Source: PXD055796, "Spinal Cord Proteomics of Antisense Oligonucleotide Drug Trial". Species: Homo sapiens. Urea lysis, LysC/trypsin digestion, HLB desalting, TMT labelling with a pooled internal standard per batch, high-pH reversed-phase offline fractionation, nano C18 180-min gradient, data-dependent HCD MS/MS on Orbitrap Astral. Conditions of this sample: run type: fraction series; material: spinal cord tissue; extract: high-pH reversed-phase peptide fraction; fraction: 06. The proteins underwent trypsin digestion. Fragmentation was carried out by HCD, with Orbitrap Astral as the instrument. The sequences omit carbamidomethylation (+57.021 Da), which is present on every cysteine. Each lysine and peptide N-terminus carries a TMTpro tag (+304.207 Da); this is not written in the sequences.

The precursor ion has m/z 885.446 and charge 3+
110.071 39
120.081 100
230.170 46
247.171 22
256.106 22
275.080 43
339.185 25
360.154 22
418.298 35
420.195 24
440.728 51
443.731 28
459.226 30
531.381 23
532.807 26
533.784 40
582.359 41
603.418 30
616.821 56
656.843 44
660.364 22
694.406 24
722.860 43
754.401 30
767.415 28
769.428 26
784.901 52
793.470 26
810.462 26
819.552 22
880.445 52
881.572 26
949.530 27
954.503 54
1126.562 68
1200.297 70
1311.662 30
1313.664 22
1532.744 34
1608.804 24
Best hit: LLAGYDDFNCNIWDAMK, 55%
Interpreted peaks: 120.081 = immonium F | 954.503 = y5 | 582.359 = y2 | 418.298 = b1 | 531.381 = b2 | 1313.664 = b9